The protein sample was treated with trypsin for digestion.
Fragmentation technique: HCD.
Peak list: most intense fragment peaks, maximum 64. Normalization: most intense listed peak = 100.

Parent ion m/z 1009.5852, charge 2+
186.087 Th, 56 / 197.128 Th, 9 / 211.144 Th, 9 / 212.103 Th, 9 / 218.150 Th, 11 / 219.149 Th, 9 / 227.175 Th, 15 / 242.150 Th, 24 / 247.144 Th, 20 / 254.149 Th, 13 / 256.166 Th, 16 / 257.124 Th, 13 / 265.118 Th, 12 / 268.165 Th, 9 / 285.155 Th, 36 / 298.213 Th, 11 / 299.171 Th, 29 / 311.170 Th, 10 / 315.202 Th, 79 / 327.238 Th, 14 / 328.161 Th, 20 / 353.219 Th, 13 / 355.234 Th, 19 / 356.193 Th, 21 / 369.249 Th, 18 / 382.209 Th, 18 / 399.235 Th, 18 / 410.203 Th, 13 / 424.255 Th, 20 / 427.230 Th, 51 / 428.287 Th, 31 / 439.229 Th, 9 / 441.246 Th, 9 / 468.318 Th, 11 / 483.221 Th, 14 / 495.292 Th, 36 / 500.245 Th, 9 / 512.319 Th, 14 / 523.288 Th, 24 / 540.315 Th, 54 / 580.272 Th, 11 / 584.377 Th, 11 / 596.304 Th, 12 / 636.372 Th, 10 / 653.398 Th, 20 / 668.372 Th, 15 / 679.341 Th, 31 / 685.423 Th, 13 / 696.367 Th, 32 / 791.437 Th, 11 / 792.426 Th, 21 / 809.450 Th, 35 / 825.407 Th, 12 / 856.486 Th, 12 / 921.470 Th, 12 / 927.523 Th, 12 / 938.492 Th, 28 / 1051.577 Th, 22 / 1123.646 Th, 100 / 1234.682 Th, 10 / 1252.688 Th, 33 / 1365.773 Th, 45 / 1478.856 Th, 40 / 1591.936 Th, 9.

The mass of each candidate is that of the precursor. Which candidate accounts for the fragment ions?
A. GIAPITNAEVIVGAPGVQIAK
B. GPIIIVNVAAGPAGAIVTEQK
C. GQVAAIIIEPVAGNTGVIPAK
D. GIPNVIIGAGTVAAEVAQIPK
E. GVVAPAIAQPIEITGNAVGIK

Choice C, GQVAAIIIEPVAGNTGVIPAK.

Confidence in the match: very strong, 99%
Identified fragments:
218.150	y2
315.202	y3
428.287	y4
584.377	y6
685.423	y7
856.486	y9
927.523	y10
1123.646	y12
1252.688	y13
1365.773	y14
1478.856	y15
1591.936	y16
186.087	b2
285.155	b3
356.193	b4
427.230	b5
540.315	b6
653.398	b7
1234.682	y13-H2O
410.203	b5-NH3
523.288	b6-NH3
636.372	b7-NH3
399.235	a5
512.319	a6
197.128	internal PV
211.144	internal IP
227.175	internal II
242.150	internal VAA
256.166	internal AAI
268.165	internal PVA
298.213	internal AII
299.171	internal QVA
355.234	internal VAAI
369.249	internal AAII
439.229	internal PVAGN